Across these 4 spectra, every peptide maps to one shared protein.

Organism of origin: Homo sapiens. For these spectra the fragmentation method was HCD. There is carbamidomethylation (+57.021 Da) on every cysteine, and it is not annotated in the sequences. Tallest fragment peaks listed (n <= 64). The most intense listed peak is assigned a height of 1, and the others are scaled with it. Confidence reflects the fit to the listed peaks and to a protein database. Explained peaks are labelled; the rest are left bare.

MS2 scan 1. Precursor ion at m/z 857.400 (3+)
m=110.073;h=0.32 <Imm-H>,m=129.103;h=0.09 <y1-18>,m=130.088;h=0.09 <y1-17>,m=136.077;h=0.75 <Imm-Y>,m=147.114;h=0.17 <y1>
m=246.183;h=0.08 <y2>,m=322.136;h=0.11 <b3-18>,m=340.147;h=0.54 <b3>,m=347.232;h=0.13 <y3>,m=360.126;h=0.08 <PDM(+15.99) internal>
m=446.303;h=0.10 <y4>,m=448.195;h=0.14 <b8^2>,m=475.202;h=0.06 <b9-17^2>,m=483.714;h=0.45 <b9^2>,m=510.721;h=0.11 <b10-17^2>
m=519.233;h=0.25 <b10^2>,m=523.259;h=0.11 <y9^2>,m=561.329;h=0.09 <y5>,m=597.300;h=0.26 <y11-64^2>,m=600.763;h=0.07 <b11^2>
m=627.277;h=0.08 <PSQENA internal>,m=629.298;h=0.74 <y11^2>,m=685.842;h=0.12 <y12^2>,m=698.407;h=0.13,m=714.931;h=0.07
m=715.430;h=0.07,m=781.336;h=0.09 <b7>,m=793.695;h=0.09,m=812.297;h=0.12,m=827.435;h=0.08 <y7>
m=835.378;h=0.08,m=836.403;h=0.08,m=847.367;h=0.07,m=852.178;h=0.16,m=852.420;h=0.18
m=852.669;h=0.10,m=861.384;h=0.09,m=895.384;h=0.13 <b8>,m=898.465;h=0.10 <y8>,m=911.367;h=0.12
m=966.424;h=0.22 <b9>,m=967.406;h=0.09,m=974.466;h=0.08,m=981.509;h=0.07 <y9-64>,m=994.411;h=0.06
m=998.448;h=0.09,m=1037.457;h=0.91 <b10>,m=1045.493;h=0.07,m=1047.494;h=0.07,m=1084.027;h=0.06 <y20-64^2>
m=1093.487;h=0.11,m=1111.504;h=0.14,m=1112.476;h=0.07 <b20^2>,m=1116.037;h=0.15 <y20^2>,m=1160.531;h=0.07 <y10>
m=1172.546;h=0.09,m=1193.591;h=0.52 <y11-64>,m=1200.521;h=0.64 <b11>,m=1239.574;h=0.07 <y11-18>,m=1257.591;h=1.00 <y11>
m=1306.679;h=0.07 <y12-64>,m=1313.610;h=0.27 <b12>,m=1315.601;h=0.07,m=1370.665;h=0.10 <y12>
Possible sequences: {"MAHPSQENAAYLPDM(+15.99)AEHDVTVK": "99%"}

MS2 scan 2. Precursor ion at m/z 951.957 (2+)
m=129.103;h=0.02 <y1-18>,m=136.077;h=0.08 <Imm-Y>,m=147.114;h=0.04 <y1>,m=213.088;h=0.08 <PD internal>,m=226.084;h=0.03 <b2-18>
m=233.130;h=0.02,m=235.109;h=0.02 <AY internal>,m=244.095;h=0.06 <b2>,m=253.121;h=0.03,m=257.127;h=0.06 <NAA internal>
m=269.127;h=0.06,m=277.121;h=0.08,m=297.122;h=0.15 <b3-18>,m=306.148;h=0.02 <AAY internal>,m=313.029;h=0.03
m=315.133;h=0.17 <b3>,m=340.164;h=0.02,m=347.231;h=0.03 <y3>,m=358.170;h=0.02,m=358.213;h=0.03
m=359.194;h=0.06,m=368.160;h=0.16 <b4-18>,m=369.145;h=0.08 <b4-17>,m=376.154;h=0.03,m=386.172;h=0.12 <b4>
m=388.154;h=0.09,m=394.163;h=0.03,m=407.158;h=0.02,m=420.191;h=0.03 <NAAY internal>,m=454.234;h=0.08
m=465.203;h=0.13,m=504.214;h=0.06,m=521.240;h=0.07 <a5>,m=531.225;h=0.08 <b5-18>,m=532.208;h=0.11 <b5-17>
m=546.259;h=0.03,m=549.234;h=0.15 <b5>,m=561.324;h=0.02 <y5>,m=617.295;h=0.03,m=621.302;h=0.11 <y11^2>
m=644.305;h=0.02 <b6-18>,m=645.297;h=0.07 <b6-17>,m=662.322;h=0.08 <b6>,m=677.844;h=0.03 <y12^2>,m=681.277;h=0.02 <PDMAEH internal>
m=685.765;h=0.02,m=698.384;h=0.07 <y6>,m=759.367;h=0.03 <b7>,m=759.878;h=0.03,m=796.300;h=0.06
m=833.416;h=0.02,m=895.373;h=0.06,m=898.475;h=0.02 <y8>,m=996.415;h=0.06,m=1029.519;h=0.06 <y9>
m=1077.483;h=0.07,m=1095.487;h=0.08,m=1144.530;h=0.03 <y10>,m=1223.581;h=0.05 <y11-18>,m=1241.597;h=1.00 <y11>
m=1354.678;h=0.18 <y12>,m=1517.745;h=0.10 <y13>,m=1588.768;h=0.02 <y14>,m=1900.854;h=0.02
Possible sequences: {"ENAAYLPDMAEHDVTVK": "99%"}

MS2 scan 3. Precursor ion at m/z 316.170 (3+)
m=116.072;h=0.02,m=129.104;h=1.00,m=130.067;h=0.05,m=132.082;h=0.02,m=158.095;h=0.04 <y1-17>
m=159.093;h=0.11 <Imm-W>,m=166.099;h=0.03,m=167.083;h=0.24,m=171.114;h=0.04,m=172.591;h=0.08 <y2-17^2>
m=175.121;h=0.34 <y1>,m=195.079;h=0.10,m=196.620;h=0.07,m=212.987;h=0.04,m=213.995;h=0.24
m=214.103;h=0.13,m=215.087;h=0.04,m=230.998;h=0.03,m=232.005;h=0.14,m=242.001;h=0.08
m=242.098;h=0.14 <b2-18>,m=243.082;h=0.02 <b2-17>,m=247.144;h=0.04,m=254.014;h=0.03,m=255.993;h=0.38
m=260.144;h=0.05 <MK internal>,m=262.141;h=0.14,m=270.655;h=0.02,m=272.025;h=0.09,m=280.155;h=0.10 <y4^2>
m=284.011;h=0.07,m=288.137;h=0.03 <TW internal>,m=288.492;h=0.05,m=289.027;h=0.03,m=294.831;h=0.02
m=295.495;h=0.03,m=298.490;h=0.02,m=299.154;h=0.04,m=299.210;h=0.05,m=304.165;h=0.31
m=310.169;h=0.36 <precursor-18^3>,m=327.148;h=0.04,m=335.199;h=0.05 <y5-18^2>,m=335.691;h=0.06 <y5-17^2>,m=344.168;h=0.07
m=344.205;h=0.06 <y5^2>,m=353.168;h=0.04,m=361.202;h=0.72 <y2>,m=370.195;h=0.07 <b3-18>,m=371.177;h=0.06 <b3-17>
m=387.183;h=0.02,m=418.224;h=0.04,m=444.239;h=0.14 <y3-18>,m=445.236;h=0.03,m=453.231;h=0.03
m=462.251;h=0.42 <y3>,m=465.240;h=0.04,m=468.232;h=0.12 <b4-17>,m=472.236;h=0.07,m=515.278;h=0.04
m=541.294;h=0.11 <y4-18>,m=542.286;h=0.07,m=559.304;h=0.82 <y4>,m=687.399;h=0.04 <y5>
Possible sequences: {"QMKPTWR": "99%"}

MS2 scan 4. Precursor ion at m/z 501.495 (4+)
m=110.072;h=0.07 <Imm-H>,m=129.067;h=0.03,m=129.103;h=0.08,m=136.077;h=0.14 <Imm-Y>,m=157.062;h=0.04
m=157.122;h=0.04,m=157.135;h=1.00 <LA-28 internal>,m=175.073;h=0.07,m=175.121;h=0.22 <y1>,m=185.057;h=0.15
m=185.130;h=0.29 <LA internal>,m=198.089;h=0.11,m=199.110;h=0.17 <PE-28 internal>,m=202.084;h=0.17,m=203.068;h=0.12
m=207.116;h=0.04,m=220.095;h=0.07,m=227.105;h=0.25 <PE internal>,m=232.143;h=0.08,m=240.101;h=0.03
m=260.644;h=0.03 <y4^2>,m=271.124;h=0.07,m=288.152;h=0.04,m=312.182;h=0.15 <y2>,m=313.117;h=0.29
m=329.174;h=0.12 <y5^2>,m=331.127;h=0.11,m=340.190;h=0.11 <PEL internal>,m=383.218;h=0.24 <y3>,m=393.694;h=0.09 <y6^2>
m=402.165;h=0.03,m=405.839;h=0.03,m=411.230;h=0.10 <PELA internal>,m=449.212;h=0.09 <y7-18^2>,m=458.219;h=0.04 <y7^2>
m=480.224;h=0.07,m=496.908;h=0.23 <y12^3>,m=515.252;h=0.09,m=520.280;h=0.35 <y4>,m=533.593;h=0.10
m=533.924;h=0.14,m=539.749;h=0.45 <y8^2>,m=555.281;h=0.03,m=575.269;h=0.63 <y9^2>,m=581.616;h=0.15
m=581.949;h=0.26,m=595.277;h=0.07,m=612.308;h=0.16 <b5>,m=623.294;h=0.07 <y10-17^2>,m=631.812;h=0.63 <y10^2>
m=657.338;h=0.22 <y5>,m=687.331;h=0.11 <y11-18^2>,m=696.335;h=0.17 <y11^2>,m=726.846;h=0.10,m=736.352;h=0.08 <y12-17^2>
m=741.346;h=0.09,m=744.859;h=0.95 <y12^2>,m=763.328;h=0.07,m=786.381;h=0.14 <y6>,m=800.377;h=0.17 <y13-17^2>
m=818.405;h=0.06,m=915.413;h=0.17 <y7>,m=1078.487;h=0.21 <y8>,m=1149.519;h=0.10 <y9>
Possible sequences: {"IWSQPELAYEEHHAHR": "99%"}

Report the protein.
Xaa-Arg dipeptidase (PM20D2, Q8IYS1).

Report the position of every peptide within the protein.
IWSQPELAYEEHHAHR (45-60), MAHPSQENAAYLPDMAEHDVTVK (187-209), ENAAYLPDMAEHDVTVK (193-209), QMKPTWR (244-250).

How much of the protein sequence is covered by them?
Coverage by residue: 46 of 436 (11%).